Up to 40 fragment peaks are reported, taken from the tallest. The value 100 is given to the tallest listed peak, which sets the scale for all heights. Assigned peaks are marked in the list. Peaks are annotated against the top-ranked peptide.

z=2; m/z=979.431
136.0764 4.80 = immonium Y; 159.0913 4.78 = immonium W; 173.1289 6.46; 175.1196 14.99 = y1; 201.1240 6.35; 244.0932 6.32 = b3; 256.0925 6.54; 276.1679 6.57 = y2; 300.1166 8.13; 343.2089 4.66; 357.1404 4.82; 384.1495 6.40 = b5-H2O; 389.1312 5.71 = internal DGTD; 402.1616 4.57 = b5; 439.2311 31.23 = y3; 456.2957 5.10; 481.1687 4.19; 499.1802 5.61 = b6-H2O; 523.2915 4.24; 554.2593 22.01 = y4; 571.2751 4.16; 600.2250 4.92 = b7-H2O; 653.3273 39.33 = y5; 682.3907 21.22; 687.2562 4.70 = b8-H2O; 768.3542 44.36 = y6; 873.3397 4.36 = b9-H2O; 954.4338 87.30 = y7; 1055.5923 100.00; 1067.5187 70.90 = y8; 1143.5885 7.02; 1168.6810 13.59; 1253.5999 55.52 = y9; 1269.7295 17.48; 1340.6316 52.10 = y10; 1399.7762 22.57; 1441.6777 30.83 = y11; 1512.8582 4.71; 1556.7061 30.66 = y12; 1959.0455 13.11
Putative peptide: GADGTDTSWLWDVDYTR (confidence 99%)
Modifications: none; Chemical formula: C86H120N22O31; Calculated monoisotopic mass: 1956.8490 Da; Source protein: Lipid II isoglutaminyl synthase (glutamine-hydrolyzing) subunit MurT (murT, A0ABY3ZEP3); Organism: Streptomyces rimosus; Measured neutral mass: 1956.847 Da

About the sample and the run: Origin (species): Streptomyces rimosus subsp. rimosus. Recorded for this sample: material: cells. Proteins were subjected to digestion with trypsin. Instrument | Q Exactive HF. Peaks come from MaxQuant's processed lists, in which most multiply charged fragments are given as 1+.